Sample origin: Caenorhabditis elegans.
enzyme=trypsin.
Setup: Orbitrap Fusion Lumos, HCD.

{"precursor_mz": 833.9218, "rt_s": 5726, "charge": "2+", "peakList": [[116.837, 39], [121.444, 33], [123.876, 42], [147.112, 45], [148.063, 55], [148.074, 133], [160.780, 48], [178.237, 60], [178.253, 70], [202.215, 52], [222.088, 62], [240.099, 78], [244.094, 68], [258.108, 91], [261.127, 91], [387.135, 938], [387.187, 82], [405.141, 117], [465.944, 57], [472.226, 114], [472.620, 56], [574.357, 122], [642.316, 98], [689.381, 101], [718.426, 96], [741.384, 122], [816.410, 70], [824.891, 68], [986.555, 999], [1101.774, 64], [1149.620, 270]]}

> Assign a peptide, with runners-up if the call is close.
- EQM[+15.9949]LYPTVDTQVVK, probability 0.99

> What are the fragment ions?
y1	147.112
y5	574.357
y6	689.381
y9	986.555
y10	1149.620
b2	258.108
b3	405.141
b2-H2O	240.099
b3-H2O	387.135
int M[+15.9949]L	261.127

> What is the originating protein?
Protein pat-12 (pat-12, Q95QA6), residues 340 to 353.

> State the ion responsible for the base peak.
The peak at m/z 986.555 is y9: the last 9 residues (PTVDTQVVK), charge 1+.